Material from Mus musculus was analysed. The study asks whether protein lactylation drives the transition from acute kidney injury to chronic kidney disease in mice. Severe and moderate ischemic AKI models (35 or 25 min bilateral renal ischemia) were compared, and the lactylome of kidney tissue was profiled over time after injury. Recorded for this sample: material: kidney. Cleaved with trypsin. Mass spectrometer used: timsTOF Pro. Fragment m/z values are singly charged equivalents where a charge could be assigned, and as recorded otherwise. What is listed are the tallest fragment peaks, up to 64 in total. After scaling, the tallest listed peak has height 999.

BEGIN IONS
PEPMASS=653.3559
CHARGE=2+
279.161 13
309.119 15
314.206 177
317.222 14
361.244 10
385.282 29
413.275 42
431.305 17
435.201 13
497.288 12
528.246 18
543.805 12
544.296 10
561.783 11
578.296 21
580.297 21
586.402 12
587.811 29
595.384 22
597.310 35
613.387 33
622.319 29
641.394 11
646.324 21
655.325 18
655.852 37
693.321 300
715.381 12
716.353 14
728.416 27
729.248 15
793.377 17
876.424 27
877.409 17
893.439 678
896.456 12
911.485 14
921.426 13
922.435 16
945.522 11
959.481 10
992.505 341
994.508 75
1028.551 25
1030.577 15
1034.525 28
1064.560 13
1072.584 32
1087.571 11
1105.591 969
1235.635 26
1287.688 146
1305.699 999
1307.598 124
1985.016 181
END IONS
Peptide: SILVK(+72.02)DTQAMK
Confidence in the match: 75%
Assigned peaks: {"y5": 578.30, "y6": 693.32, "y7": 893.44, "y8": 992.51, "y9": 1105.59, "b3": 314.21, "b4": 413.28, "b5": 613.39, "b6": 728.42, "b9": 1028.55, "b10++": 580.30, "y7-NH3": 876.42, "y9-H2O": 1087.57, "y9-H2O++": 544.30, "b5-H2O": 595.38, "a4": 385.28, "prec": 1305.70}